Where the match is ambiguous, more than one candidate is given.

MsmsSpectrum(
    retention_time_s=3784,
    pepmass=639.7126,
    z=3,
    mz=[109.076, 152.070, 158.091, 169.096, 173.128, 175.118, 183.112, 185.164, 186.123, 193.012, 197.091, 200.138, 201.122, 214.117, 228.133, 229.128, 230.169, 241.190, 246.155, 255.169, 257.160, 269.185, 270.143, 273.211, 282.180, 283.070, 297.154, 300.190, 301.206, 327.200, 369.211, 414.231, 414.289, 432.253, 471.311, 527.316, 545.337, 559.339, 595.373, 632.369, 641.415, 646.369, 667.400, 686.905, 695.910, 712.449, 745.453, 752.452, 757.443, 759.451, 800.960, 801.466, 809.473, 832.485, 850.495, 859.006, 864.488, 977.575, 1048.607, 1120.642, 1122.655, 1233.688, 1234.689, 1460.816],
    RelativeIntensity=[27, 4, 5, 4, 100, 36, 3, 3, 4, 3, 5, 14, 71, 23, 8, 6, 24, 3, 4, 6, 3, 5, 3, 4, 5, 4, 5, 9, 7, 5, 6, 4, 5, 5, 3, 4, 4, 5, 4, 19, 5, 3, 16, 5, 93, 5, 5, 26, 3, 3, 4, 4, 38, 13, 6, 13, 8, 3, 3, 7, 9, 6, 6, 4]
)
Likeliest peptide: SLVNLGGSK(tmt)SISISVAR, probability 0.99
Elemental formula: C80[13C]4H150N23[15N]O26
Theoretical neutral mass: 1916.1258 Da
Precursor mass error: -5.1 ppm
Share of listed intensity explained: 78%
Cleavages seen: 13 of 16
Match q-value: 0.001
From protein: Keratin, type II cytoskeletal 1 (KRT1, P04264)
Protein positions: 66-82
Protein's organism: Homo sapiens
Measured neutral mass: 1916.116 Da
Order not fixed by the main ion series: S1-L2, G7-S8, S14-V15
Matched peaks:
* 158.09 = y1-NH3
* 173.13 = a2
* 175.12 = y1
* 183.11 = b2-H2O
* 186.12 = internal VN-CO
* 200.14 = internal NL-CO
* 201.12 = b2
* 214.12 = internal VN
* 228.13 = internal NL
* 229.13 = y2-NH3
* 230.17 = whole tag
* 246.16 = y2
* 282.18 = b3-H2O
* 300.19 = b3
* 327.20 = internal LVN
* 414.23 = b4
* 432.25 = y4
* 527.32 = b5
* 545.34 = y5
* 559.34 = internal GGSK(tmt)
* 595.37 = y9^2
* 632.37 = y6
* 667.40 = y11^2
* 686.91 = b12^2
* 695.91 = y12^2
* 745.45 = y7
* 752.45 = y13^2
* 800.96 = y14-NH3^2
* 801.47 = y14-NH3^2 13C
* 809.47 = y14^2
* 832.49 = y8
* 850.50 = y15-NH3^2
* 859.01 = y15^2

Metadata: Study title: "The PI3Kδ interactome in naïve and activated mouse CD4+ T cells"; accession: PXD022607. Organism of origin: Mus musculus. Sample details: material: CD4+ T cell blasts; extract: streptavidin affinity purification; mixed: p110δ-AviTag vs control pull-down, unstimulated vs TCR-stimulated. Protein cleavage by trypsin. The mass spectrometer used was Q Exactive Plus, with HCD as the fragmentation method.